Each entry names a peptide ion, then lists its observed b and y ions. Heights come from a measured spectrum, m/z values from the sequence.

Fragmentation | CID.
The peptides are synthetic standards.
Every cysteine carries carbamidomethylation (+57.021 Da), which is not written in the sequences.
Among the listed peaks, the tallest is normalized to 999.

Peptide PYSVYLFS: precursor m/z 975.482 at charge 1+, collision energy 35
348.155	80	b3
447.224	90	b4
529.266	40	y4
610.287	350	b5
628.334	20	y5
723.371	999	b6
870.440	759	b7

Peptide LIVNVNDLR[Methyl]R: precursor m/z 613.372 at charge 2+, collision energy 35
175.119	130	y1
227.175	310	b2
326.244	90	b3
344.198	40	y5++
345.236	50	y2
393.733	110	y6++
440.287	330	b4
450.754	270	y7++
458.320	999	y3
500.288	609	y8++
526.317	70	b9++
539.355	320	b5
556.830	360	y9++
573.347	160	y4
653.398	70	b6
687.390	130	y5
768.425	370	b7
786.458	50	y6
881.509	30	b8
900.501	90	y7
999.569	90	y8
1051.626	609	b9

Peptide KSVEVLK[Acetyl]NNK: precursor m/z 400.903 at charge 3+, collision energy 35
147.113	30	y1
216.134	10	b2
222.626	10	b4++
261.156	40	y2
272.160	70	b5++
273.156	190	y4++
315.203	80	b3
328.703	450	b6++
329.698	559	y5++
375.199	420	y3
379.232	250	y6++
413.755	290	b7++
443.753	30	y7++
444.245	280	b4
470.777	50	b8++
493.287	30	y8++
527.798	210	b9++
536.803	50	y9++
543.314	999	b5
545.304	909	y4
656.398	120	b6
658.388	190	y5
757.457	10	y6

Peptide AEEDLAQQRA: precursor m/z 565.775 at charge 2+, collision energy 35
201.087	130	b2
246.156	150	y2
330.130	120	b3
374.215	509	y3
401.214	10	y7++
445.157	130	b4
465.736	300	y8++
502.273	719	y4
521.252	999	b9++
530.257	200	y9++
573.310	929	y5
629.278	360	b6
686.394	240	y6
757.336	210	b7
801.421	270	y7
885.395	120	b8
930.464	300	y8

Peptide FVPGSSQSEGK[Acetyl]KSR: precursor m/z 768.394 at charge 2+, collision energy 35
617.373	20	y5
645.326	999	y12++
746.416	10	y6
833.448	10	y7
1048.538	10	y9
1289.644	50	y12

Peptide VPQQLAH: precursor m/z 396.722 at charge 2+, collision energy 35
156.077	140	y1
197.128	40	b2
227.114	30	y2
298.661	40	y5++
325.187	10	b3
340.198	30	y3
347.188	999	y6++
453.246	10	b4
468.257	40	y4
566.330	10	b5
596.315	70	y5
637.367	70	b6
693.368	50	y6

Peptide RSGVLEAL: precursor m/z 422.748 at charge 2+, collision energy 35
132.102	190	y1
203.139	320	y2
244.140	10	b2
321.682	30	b6++
332.182	100	y3
357.201	979	b7++
400.230	200	b4
445.266	80	y4
513.314	200	b5
642.357	639	b6
713.394	999	b7

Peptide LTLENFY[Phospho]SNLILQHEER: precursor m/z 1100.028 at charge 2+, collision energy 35
433.204	70	y3
457.266	20	b4
570.263	370	y4
571.309	90	b5
576.312	10	y9++
698.322	350	y5
718.377	40	b6
741.343	10	y11++
811.406	999	y6
814.877	60	y12++
871.898	300	y13++
883.929	20	b14++
924.490	410	y7
936.420	130	y14++
948.451	20	b15++
961.407	50	b7
992.962	250	y15++
1012.972	20	b16++
1037.574	150	y8
1043.486	220	y16++
1048.439	170	b8
1151.617	100	y9
1162.482	40	b9
1238.649	310	y10
1275.566	140	b10
1388.650	120	b11
1481.678	230	y11
1501.734	60	b12
1628.747	100	y12
1629.792	140	b13
1742.790	60	y13
1766.851	40	b14
1895.894	40	b15

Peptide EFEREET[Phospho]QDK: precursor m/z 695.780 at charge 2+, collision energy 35
262.140	40	y2
277.118	80	b2
390.198	529	y3
406.161	190	b3
493.203	210	y7++
501.184	140	b7++
557.724	160	y8++
562.262	609	b4
565.214	250	b8++
571.212	509	y4
622.727	669	b9++
631.258	999	y9++
820.347	869	b6
1001.361	90	b7
1114.441	50	y8
1129.420	310	b8
1244.447	559	b9
1261.510	30	y9

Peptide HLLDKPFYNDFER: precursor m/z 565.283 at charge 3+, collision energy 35
175.119	30	y1
226.119	40	y3++
251.150	300	b2
352.708	20	b6++
364.234	30	b3
426.242	30	b7++
451.230	190	y3
479.261	80	b4
507.774	30	b8++
544.246	210	y8++
607.356	50	b5
608.293	200	y9++
622.309	120	b10++
665.807	110	y10++
680.300	140	y5
695.843	10	b11++
722.349	999	y11++
760.364	60	b12++
778.891	500	y12++
843.363	160	y6
990.432	50	y7
1087.484	270	y8